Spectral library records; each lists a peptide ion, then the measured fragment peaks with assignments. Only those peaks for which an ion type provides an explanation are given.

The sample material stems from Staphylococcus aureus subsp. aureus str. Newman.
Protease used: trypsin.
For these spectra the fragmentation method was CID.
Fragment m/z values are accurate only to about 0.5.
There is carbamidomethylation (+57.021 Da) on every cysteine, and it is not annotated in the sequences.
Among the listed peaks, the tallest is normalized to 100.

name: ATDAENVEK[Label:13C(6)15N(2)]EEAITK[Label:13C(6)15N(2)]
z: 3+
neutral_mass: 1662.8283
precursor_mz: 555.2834
Ion m/z  Abund  ion
589.1  3  y10++
653.4  7  y11++
688.8  15  y12++
746.5  100  y13++
797.0  7  y14++
$$$$
Assignment confidence: 0.99

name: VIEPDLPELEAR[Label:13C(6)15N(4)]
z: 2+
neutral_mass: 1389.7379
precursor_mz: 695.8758
Ion m/z  Abund  ion
256.1  4  y2+
324.1  3  b3-H2O+
342.2  10  b3+
385.3  3  y3+
498.4  3  y4+
525.3  49  y9++
589.7  29  y10++
667.5  13  b6+
686.7  9  p-H2O++
724.4  54  y6+
837.6  5  y7+
875.6  2  b8-H2O+
952.6  3  y8+
1049.6  100  y9+
1050.6  2  y9+ 13C
1178.8  17  y10+
$$$$
Assignment confidence: 0.99

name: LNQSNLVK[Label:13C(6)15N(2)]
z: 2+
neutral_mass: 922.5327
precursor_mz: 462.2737
Ion m/z  Abund  ion
137.1  3  y1-H2O+
155.1  9  y1+
200.1  3  a2+
211.1  9  b2-NH3+
228.1  23  b2+
254.2  8  y2+
356.2  11  b3+
367.4  4  y3+
405.8  17  y7++
426.3  4  b4-NH3+
453.8  52  p-H2O++
481.3  9  y4+
540.3  2  b5-NH3+
568.4  45  y5+
653.4  8  b6-NH3+
670.5  3  b6+
678.5  4  y6-H2O+
696.5  100  y6+
752.3  19  b7-NH3+
769.5  10  b7+
793.5  5  y7-NH3+
810.5  22  y7+
$$$$
Assignment confidence: 0.99